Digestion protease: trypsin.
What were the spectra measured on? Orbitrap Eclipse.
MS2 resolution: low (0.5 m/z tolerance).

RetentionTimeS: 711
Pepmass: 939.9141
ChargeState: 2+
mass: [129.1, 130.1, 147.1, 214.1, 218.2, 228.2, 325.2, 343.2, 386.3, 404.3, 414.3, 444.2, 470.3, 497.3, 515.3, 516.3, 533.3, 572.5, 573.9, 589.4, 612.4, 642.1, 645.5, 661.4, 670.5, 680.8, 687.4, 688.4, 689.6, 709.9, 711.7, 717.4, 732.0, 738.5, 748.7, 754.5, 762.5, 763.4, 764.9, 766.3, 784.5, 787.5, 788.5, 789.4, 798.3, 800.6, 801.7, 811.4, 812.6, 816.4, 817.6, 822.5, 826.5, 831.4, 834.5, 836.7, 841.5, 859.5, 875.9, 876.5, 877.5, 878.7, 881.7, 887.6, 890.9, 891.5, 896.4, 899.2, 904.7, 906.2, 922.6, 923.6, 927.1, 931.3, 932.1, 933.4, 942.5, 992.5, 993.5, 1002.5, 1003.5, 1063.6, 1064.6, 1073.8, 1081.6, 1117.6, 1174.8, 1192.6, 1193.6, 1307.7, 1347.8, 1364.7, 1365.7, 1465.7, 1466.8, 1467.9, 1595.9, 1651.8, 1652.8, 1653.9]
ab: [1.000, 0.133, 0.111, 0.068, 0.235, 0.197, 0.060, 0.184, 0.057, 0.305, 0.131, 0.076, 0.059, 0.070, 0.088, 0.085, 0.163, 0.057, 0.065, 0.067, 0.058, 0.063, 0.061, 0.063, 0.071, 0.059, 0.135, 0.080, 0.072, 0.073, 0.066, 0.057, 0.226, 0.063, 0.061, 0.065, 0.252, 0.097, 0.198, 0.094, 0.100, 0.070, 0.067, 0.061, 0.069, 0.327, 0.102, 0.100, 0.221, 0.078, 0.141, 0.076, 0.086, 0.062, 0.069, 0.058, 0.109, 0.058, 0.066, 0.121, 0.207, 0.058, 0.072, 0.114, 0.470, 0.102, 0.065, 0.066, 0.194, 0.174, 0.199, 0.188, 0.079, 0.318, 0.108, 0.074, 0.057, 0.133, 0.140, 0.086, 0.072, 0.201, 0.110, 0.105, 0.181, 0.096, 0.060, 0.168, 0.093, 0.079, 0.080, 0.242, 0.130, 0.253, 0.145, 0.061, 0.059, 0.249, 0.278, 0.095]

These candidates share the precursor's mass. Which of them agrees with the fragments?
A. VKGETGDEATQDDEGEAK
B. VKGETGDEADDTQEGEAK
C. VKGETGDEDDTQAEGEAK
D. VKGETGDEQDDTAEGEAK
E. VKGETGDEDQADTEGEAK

Option B: VKGETGDEADDTQEGEAK. A count of matched b and y ions gives 27 for A, 30 for B, 25 for C, 23 for D and 23 for E.

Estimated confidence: 99%
Assignments: y1-H2O at 129.1, y1 at 147.1, y2 at 218.2, b2 at 228.2, y4 at 404.3, b4 at 414.3, b5 or y5-H2O at 515.3, y5 at 533.3, b6 at 572.5, y6 at 661.4, b7-NH3 at 670.5, b7 at 687.4, y7 at 762.5, y7 13C at 763.4, b8 at 816.4, y16-H2O++ at 817.6, y16++ at 826.5, b16++ at 831.4, y8 at 877.5, y8 13C at 878.7, b9 at 887.6, y17++ at 890.9, precursor-H2O++ at 931.3, y9 at 992.5, b10 at 1002.5, y10 at 1063.6, y10 13C at 1064.6, b11 at 1117.6, y11 at 1192.6, y11 13C at 1193.6, y12 at 1307.7, y13 at 1364.7, y13 13C at 1365.7, y14 at 1465.7, y14 13C at 1466.8, y16 at 1651.8, y16 13C at 1652.8